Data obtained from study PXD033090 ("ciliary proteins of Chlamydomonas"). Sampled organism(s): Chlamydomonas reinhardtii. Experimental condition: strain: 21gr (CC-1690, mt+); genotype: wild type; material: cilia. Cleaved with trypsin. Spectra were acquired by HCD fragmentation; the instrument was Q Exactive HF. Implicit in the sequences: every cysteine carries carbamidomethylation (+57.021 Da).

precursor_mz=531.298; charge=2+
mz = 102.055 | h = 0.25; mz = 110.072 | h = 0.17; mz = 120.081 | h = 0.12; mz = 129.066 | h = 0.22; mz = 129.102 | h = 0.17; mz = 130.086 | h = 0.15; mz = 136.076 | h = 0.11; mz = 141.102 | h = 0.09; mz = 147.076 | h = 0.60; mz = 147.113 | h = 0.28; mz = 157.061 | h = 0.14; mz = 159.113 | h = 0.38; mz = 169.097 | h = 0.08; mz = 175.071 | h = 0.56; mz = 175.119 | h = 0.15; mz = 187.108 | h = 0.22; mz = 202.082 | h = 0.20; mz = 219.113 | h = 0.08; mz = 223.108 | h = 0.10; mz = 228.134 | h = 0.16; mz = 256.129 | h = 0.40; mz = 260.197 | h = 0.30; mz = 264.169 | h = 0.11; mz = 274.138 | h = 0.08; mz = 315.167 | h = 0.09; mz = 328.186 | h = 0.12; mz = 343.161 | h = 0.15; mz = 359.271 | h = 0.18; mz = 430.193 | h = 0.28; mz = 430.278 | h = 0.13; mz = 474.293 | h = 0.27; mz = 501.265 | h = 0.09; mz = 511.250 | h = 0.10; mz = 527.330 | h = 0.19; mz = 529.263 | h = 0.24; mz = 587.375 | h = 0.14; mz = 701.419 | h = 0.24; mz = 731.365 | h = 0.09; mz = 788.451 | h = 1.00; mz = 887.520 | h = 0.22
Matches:
* SSVSNIDVLK (0.99)
Mods: none; Chemical formula: C45H80N12O17; Monoisotopic mass: 1060.5764 Da; Cleavages seen: 7 of 9
Peak identities: 129.102 (y(1)-H2O); 130.086 (y(1)-NH3); 147.076 (a(2)); 147.113 (y(1)); 157.061 (b(2)-H2O); 159.113 (internal-SV-CO); 169.097 (internal-SV-H2O); 175.071 (b(2)); 187.108 (internal-SV); 202.082 (internal-SN); 228.134 (internal-NI); 256.129 (b(3)-H2O); 260.197 (y(2)); 274.138 (b(3)); 315.167 (internal-SNI); 328.186 (internal-IDV); 343.161 (b(4)-H2O); 430.193 (internal-SNID); 474.293 (y(4)); 587.375 (y(5)); 701.419 (y(6)); 788.451 (y(7)); 887.520 (y(8))